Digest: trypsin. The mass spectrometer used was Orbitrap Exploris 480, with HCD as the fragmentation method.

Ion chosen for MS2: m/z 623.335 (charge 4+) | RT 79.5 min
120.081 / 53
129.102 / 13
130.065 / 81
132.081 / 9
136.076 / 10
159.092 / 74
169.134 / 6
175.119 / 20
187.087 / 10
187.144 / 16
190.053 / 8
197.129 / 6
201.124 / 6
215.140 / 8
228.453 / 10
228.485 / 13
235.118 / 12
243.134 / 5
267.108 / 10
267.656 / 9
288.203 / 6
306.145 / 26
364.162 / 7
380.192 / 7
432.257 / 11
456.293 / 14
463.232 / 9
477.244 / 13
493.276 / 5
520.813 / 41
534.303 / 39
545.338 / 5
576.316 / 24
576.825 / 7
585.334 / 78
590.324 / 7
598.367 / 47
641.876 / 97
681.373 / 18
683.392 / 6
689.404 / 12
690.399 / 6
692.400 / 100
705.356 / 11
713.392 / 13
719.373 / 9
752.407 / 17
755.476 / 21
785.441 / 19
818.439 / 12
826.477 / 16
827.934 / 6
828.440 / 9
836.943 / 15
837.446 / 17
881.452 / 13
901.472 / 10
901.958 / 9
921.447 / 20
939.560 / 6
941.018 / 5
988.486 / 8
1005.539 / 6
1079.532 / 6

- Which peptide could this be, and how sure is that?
  VPHELIECWTLEERPLLGSLR
Confidence in the match: confident, 99%

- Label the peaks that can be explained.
  175.119 y1 +R
288.203 y2 +L
432.257 y4 +GS
545.338 y5 +L
755.476 y7 +PL
456.293 y8^2 +R
520.813 y9^2 +E
585.334 y10^2 +E
641.876 y11^2 +L
692.400 y12^2 +T
785.441 y13^2 +W
836.943 y14^2 +C
901.472 y15^2 +E
197.129 b2 +VP
463.232 b4 +HE
576.316 b5 +L
689.404 b6 +I
818.439 b7 +E
921.447 b8 +C
576.825 y10-17^2
683.392 y12-18^2
827.934 y14-18^2
828.440 y14-17^2
1005.539 y17-18^2
169.134 a2
187.144 internal-TL-28
201.124 internal-SL
215.140 internal-TL
235.118 internal-PH
243.134 internal-EL
267.108 internal-HE
364.162 internal-PHE
380.192 internal-HEL
477.244 internal-PHEL
493.276 internal-HELI
719.373 internal-PHELIE
159.092 imm. W
837.446 y14^2 13C
Apparently also in the isolation window: KFDLNSPWEAFPVYR [z=3] - y4 534.303, y5 681.373, b6 705.356, y6 752.407, y7 881.452, b8 988.486